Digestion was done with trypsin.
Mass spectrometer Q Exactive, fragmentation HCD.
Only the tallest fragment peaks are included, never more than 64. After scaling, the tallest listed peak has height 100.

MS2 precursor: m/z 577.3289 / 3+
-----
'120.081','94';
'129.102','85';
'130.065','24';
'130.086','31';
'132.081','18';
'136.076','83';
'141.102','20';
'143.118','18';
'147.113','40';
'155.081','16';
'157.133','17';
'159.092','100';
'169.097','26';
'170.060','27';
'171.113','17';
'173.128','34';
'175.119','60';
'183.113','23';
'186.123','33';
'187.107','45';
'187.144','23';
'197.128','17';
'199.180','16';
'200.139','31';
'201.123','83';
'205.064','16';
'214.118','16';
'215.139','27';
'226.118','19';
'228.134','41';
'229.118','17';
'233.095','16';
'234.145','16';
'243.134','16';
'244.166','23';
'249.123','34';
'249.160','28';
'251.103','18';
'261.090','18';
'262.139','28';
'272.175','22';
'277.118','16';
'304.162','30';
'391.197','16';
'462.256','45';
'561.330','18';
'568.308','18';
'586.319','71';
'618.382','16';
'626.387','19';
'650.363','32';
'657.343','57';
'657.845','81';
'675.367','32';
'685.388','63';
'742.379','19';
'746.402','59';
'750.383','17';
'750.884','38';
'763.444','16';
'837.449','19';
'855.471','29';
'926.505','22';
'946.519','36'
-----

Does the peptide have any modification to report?
Negative.

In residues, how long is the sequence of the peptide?
The peptide is 17 residues long.

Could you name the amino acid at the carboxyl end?
Lysine, K.

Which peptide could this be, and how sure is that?
- KADGTIVVSLANVSLDK (0.99)

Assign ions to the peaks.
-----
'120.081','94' [?];
'129.102','85' [y1-H2O];
'130.065','24' [?];
'130.086','31' [y1-NH3];
'132.081','18' [?];
'136.076','83' [?];
'141.102','20' [?];
'143.118','18' [?];
'147.113','40' [y1];
'155.081','16' [?];
'157.133','17' [?];
'159.092','100' [?];
'169.097','26' [?];
'170.060','27' [?];
'171.113','17' [?];
'173.128','34' [?];
'175.119','60' [?];
'183.113','23' [b2-NH3];
'186.123','33' [?];
'187.107','45' [?];
'187.144','23' [?];
'197.128','17' [?];
'199.180','16' [?];
'200.139','31' [b2];
'201.123','83' [?];
'205.064','16' [?];
'214.118','16' [?];
'215.139','27' [?];
'226.118','19' [?];
'228.134','41' [?];
'229.118','17' [?];
'233.095','16' [?];
'234.145','16' [?];
'243.134','16' [?];
'244.166','23' [?];
'249.123','34' [?];
'249.160','28' [?];
'251.103','18' [?];
'261.090','18' [?];
'262.139','28' [y2];
'272.175','22' [?];
'277.118','16' [?];
'304.162','30' [?];
'391.197','16' [?];
'462.256','45' [y4];
'561.330','18' [?];
'568.308','18' [b6-H2O];
'586.319','71' [b6];
'618.382','16' [?];
'626.387','19' [?];
'650.363','32' [?];
'657.343','57' [?];
'657.845','81' [?];
'675.367','32' [y6];
'685.388','63' [b7];
'742.379','19' [?];
'746.402','59' [y7];
'750.383','17' [?];
'750.884','38' [?];
'763.444','16' [?];
'837.449','19' [?];
'855.471','29' [?];
'926.505','22' [?];
'946.519','36' [y9]
-----

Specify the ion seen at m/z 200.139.
The peak at m/z 200.139 comes from b2, that is, the first 2 residues (KA), charge 1+.

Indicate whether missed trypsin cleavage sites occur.
1 altogether: after K1.

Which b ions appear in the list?
b2, b6 and b7.